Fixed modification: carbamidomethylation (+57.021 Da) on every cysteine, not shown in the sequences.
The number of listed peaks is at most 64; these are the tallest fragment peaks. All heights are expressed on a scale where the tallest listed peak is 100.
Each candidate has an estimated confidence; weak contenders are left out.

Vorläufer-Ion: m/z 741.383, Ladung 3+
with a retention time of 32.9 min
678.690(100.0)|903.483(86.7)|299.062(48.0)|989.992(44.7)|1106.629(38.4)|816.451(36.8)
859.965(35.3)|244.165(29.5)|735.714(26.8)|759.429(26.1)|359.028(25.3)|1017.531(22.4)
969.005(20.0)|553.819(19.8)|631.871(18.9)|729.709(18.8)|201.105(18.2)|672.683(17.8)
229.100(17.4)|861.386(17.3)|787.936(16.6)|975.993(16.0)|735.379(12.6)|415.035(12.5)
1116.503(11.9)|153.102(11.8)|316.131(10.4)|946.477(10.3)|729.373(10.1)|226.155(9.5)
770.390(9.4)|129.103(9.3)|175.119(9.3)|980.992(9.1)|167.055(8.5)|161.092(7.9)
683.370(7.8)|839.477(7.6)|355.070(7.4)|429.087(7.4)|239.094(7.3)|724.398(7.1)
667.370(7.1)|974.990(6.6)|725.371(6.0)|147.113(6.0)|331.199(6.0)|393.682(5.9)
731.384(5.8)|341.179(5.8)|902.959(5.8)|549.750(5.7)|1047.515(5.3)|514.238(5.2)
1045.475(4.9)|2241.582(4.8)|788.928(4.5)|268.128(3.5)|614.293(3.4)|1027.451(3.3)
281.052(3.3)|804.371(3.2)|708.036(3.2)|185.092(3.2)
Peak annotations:
  175.119 y1
  839.477 y8
  631.871 y12++
  759.429 y15++
  787.936 y16++
  816.451 y17++
  859.965 y18++
  903.483 y19++
  969.005 y20++
  1017.531 y21++
  678.690 y21+++
  268.128 b3-H2O
  161.092 a2
  735.379 p-H2O+++
  735.714 p-NH3+++
  316.131 internal SPM
Best candidate: TSPMSSGGPSAPGLRPPASSPKR, 90%
PTMs: none; Elemental formula: C93H156N30O31S; Monoisotopic mass: 2221.1273 Da; Matched intensity: 44%; Bonds covered: 10 of 22; Observed mass: 2221.127 Da

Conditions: Source organism: Homo sapiens. The proteins were cleaved with trypsin. Fragmentation method: HCD.